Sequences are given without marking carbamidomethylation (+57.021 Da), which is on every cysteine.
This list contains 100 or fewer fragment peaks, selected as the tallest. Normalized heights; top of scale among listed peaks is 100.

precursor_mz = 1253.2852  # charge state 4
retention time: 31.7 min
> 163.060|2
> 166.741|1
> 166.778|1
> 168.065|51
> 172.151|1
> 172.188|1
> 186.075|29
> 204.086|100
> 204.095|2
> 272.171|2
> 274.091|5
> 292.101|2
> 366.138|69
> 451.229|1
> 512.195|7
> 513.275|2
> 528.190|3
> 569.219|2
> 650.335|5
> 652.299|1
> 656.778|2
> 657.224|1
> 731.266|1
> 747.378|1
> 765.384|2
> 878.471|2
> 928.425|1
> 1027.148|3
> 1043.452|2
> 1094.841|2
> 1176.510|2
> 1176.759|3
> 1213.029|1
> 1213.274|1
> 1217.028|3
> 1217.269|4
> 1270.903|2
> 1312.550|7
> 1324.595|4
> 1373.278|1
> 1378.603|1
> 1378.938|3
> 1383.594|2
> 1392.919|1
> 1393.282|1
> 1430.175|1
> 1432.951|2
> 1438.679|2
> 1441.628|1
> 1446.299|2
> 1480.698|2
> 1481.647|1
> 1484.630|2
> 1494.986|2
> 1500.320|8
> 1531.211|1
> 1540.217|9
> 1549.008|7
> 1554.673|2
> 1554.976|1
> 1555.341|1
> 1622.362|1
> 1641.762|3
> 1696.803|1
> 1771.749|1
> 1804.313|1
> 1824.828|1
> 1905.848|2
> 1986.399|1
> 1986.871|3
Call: AEIHGGSLINLTWTAPGDDYDHGTAHK with an N-glycan of about 2134 Da, composition not settled 0.90
Neutral mass: 5009.112 Da
Peak identities: HexNAc-2H2O oxonium (168.065); HexNAc-H2O oxonium (186.075); HexNAc oxonium (204.086); HexHexNAc oxonium (366.138); b4 (451.229); HexHexNAcFuc oxonium (512.195); y5 (513.275); Hex2HexNAc oxonium (528.190); y6 (650.335); b7 (652.299); y12²⁺ (656.778); b14²⁺ (747.378); b8 (765.384); b9 (878.471); y8 (928.425); Y1³⁺ (1027.148); y9 (1043.452); Y2³⁺ (1094.841); y12 (1312.550); y13 (1383.594); Y0²⁺ (1438.679); y14 (1484.630); Y1²⁺ (1540.217); Y2²⁺ (1641.762); y16 (1771.749)

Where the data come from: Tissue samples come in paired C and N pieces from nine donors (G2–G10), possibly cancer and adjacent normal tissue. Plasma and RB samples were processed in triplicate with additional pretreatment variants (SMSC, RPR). Proteolysis was carried out with trypsin. Fragmentation type: HCD.